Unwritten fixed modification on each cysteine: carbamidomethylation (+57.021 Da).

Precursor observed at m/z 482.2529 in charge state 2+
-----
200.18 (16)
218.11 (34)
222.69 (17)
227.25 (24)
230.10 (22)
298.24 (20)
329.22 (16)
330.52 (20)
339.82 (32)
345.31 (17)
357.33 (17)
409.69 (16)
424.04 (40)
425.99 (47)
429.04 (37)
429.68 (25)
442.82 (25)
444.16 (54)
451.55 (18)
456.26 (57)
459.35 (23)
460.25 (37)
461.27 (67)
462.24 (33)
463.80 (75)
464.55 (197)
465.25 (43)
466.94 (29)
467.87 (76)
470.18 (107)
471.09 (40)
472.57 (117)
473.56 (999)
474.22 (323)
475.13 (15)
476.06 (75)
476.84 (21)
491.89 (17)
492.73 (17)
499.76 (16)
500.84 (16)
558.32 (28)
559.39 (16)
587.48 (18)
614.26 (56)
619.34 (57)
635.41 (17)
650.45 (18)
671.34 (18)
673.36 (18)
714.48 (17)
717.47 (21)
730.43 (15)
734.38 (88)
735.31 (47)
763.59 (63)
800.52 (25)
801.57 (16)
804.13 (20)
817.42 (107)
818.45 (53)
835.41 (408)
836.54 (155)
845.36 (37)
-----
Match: KTDEITEK
Conf.: high
Competing matches: none in contention
Mods: none; Molecular formula: C40H70N10O17; Calculated monoisotopic mass: 962.4920 Da; Precursor mass error: -0.8 ppm; Backbone bonds with an ion: 5 of 7; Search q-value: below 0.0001; Neutral mass: 962.491 Da; Stretches of unproven order: I5-E7
Labelled peaks: 230.10 is b(2) | 456.26 is b(4)-H2O | 473.56 is prec-H2O^2 | 474.22 is b(4) | 475.13 is b(4) iso1 | 619.34 is y(5) | 734.38 is y(6) | 735.31 is y(6) iso1 | 817.42 is b(7) | 835.41 is y(7) | 836.54 is y(7) iso1

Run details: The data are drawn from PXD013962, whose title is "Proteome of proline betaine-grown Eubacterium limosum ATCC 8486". This one is from Eubacterium limosum. Recorded for this sample: strain: ATCC 8486; material: cells; medium: defined medium with 50 mM proline betaine; treatment: growth substrate proline betaine. Cleaved with trypsin. Mass spectrometer used: Orbitrap Fusion. MS2 resolution: low (0.5 m/z tolerance).